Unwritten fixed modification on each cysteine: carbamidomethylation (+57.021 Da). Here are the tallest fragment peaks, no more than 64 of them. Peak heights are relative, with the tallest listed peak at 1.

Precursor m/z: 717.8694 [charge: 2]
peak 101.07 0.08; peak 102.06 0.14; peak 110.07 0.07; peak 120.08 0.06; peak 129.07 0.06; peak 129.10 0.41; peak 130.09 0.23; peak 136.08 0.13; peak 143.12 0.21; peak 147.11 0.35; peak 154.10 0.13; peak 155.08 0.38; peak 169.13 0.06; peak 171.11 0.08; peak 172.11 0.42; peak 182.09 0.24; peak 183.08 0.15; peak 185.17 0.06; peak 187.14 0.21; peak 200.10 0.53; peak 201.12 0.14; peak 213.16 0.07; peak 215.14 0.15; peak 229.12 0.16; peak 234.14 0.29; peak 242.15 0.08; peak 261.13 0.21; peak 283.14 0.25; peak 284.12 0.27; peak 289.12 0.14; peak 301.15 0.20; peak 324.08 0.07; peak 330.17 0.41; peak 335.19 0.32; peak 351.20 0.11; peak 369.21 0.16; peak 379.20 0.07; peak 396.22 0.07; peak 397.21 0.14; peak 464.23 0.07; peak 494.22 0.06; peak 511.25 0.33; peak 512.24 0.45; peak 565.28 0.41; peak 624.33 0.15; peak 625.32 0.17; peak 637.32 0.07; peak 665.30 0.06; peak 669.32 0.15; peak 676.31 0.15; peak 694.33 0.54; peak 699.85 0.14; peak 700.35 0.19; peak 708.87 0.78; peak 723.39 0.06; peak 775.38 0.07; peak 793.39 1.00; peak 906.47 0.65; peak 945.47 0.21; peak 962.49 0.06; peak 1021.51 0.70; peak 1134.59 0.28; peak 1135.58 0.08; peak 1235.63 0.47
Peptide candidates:
1. QATLDIVETETSK | 99%
Mods: none; Elemental formula: C60H103N15O25; Calculated mass: 1433.7250 Da; Explained intensity: 78%; Cleavages seen: 11 of 12; Protein match: 24-hydroxycholesterol 7-alpha-hydroxylase (CYP39A1, Q9NYL5); Residues: 248-260
Peak identities: 147.11 is y1 +K, 234.14 is y2 +S, 335.19 is y3 +T, 464.23 is y4 +E, 565.28 is y5 +T, 694.33 is y6 +E, 793.39 is y7 +V, 906.47 is y8 +I, 1021.51 is y9 +D, 511.25 is y9 2+, 1134.59 is y10 +L, 1235.63 is y11 +T, 200.10 is b2 +QA, 301.15 is b3 +T, 129.10 is y1-H2O, 130.09 is y1-NH3, 676.31 is y6-H2O, 775.38 is y7-H2O, 182.09 is b2-H2O, 183.08 is b2-NH3, 283.14 is b3-H2O, 284.12 is b3-NH3, 396.22 is b4-H2O, 512.24 is b5-NH3, 624.33 is b6-H2O, 625.32 is b6-NH3, 101.07 is a1, 172.11 is a2, 708.87 is p-H2O 2+, 185.17 is int IV-CO, 187.14 is int TL-CO, 201.12 is int LD-CO, 213.16 is int IV, 215.14 is int TL, 229.12 is int LD, 330.17 is int TLD, 102.06 is E immonium

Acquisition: Organism of origin: Homo sapiens. Recorded for this sample: method: Q Exactive, LC-MS/MS. Fragmentation = HCD.